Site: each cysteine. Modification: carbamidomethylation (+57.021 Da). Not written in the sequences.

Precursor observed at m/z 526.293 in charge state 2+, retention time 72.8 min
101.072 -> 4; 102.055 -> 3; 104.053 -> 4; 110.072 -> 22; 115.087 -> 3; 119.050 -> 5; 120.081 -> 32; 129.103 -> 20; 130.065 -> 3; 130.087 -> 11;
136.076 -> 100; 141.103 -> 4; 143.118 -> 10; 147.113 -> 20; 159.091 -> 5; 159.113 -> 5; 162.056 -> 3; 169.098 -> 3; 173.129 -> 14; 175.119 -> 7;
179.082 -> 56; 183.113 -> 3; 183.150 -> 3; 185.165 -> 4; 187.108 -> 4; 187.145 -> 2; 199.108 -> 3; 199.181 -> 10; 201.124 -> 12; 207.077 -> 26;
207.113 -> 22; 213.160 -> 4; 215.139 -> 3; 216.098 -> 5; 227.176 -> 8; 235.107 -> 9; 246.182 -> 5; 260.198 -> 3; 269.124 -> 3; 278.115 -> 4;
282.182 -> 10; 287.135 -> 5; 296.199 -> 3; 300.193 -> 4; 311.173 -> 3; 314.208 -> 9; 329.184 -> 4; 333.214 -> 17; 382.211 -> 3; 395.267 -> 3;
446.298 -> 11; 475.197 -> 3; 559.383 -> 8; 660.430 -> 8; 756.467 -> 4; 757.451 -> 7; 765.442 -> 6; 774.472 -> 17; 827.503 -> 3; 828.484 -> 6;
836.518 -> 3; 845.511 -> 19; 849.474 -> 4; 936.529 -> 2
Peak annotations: [(147.11, "y1"), (246.18, "y2"), (333.21, "y3"), (446.30, "y4"), (559.38, "y5"), (660.43, "y6"), (774.47, "y7"), (845.51, "y8"), (207.08, "b1"), (278.12, "b2"), (129.10, "y1-18"), (130.09, "y1-17"), (215.14, "y4-17(2+)"), (756.47, "y7-18"), (757.45, "y7-17"), (827.50, "y8-18"), (828.48, "y8-17"), (475.20, "b4-18"), (179.08, "a1"), (159.11, "int. SV-28"), (169.10, "int. SV-18"), (173.13, "int. LS-28"), (183.11, "int. LS-18"), (187.11, "int. SV"), (199.18, "int. LL-28"), (201.12, "int. LS"), (216.10, "int. NT"), (227.18, "int. LL"), (269.12, "int. ANT-18"), (282.18, "int. LSV-18"), (287.14, "int. ANT"), (296.20, "int. LLS-18"), (300.19, "int. LSV"), (311.17, "int. NTL-18"), (314.21, "int. LLS"), (329.18, "int. NTL"), (136.08, "immonium Y")]
Sequence: [+43.0058]-YANTLLSVK 99%
Modifications: carbamylation on the N-terminus | Formula: C47H78N12O15 | Protein match: Ras GTPase-activating-like protein IQGAP2 (IQGAP2, Q13576) | Species: Homo sapiens | Neutral mass: 1050.571 Da | Residues the ladder does not order: none

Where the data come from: Organism of origin: Homo sapiens. Sample details: material: liver tissue; method: LC-MS/MS, Q Exactive HF. The protease used was trypsin. Ion dissociation was performed by HCD.